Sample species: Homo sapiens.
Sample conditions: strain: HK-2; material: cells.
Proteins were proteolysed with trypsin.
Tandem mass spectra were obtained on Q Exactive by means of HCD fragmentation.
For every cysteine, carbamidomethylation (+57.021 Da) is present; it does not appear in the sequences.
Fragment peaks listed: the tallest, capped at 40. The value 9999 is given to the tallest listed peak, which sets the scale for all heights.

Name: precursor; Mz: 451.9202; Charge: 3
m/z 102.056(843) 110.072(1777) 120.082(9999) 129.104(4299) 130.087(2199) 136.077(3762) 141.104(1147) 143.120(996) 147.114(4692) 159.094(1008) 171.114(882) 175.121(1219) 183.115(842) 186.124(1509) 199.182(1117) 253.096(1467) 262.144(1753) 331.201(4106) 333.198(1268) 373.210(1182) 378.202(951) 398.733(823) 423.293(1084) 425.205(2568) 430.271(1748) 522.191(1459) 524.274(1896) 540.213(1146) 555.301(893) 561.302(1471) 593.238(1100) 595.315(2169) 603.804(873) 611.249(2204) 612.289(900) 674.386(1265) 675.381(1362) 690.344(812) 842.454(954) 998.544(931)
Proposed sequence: INQGVSHALTWK
Confidence in the match: 80%
Also possible: none of these [20%]
Peak labels: 147.114 -> y1, 333.198 -> y2, 842.454 -> y7, 998.544 -> y9, 129.104 -> y1-18, 130.087 -> y1-17, 555.301 -> y10-17^2, 595.315 -> b11-18^2, 110.072 -> Imm-H, 159.094 -> Imm-W